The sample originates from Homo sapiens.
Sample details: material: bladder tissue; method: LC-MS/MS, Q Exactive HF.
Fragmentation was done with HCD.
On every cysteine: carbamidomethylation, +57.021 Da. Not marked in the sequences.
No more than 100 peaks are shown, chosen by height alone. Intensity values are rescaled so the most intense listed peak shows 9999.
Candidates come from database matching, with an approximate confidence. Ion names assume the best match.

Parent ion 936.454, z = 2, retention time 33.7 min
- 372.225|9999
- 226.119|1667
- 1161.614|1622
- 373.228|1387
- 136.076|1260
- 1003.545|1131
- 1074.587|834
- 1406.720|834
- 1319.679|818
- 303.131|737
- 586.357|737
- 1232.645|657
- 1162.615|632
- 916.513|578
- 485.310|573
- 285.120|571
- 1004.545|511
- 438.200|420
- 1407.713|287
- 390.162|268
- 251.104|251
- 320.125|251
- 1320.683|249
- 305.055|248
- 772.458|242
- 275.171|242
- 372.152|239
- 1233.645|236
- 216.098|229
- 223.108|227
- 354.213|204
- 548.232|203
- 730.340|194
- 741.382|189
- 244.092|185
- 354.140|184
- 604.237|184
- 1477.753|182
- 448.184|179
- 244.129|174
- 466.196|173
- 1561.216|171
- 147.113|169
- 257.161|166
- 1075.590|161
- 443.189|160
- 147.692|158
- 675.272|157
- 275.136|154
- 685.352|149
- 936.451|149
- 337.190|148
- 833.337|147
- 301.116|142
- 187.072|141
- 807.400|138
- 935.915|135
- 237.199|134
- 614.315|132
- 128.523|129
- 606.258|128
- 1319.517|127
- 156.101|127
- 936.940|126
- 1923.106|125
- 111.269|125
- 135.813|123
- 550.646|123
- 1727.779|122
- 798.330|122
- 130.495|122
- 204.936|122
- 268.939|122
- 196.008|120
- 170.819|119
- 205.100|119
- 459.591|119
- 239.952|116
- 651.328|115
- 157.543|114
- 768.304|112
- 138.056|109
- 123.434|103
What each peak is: y_1 +K 147.113, y_2 +Q 275.171, y_3 +P 372.225, y_4 +I 485.310, y_5 +T 586.357, y_7 +SV 772.458, y_9 +GS 916.513, y_10 +S 1003.545, y_11 +A 1074.587, y_12 +S 1161.614, y_13 +A 1232.645, y_14 +S 1319.679, y_15 +S 1406.720, y_16 +A 1477.753, b_2 +YS 251.104, b_5 +SGA 466.196, b_9 798.330, y_2-H2O 257.161, y_3-H2O 354.213, b_3-H2O 320.125, b_5-H2O 448.184, a_2 223.108, a_5 438.200, p^2 936.451, internal SGA 216.098, internal PQ 226.119, internal SSGA 303.131, imm Y 136.076, y_3+i 373.228, y_10+i 1004.545, y_11+i 1075.590, y_12+i 1162.615, y_13+i 1233.645, y_14+i 1320.683, y_15+i 1407.713
Ranking:
1. YSSGASSASASGSSVTIPQK, probability 99%
PTMs: none | From protein: AF4/FMR2 family member 4 (AFF4, Q9UHB7) | Protein positions: 1069-1088 | Protein's organism: Homo sapiens | Residues the ladder does not order: Y1-S2, S3-G4, G12-S13, S14-V15